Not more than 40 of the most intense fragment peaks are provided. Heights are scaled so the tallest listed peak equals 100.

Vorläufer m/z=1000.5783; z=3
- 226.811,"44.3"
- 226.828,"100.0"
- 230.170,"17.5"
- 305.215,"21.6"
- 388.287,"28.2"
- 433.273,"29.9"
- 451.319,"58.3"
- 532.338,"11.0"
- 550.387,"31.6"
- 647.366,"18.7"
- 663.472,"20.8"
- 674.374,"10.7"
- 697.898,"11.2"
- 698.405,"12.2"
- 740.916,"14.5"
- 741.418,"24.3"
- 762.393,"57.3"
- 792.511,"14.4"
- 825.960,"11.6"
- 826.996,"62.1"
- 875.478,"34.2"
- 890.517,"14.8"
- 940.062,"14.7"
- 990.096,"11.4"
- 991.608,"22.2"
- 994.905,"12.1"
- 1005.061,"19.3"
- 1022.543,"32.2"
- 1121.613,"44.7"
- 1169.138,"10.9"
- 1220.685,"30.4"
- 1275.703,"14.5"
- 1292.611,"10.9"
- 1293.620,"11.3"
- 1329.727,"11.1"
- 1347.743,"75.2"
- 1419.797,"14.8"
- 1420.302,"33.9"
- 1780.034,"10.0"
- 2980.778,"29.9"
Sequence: [+304.2071]-QVDDIFVVK[+304.2071]PSGDAQELVK[+304.2071] - almost certain
Elemental formula: C117[13C]21H226N26[15N]6O40 | Calculated monoisotopic mass: 2998.7161 Da | Mass error: -1.0 ppm | Cleavages seen: 14 of 18 | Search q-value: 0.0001 | Observed mass: 2998.713 Da
Annotation: 451.319 (y1), 550.387 (y2), 663.472 (y3), 792.511 (y4), 991.608 (y6), 1347.743 (y10), 674.374 (y10^2+), 1780.034 (y11), 890.517 (y11^2+), 940.062 (y12^2+), 433.273 (b1), 532.338 (b2), 647.366 (b3), 762.393 (b4), 875.478 (b5), 1022.543 (b6), 1121.613 (b7), 1220.685 (b8), 826.996 (b9^2+), 1005.061 (b13^2+), 1169.138 (b16^2+), 1329.727 (y10-H2O), 1275.703 (y18-NH3^2+), 994.905 (precursor-NH3^3+), 305.215 (whole tag)

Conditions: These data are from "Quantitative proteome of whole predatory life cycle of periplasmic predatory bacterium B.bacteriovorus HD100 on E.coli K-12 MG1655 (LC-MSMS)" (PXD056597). Sample source (organism): Bdellovibrio bacteriovorus HD100. The study measures the proteome of the predatory bacterium Bdellovibrio bacteriovorus HD100 across its whole predatory life cycle on Escherichia coli K-12 MG1655 prey, sampling from 15 min to 7 h after mixing, plus attack-phase predator and prey-only controls. Each biological replicate (five in total) was TMTpro 18-plex labelled with a pooled reference, then fractionated at high pH before LC-MS/MS. Sample details: strain: HD100 and K-12 MG1655; material: cell pellet; genotype: wild type; medium: Ca/HEPES buffer. The protein sample was treated with trypsin for digestion. Instrument used: Orbitrap Fusion Lumos.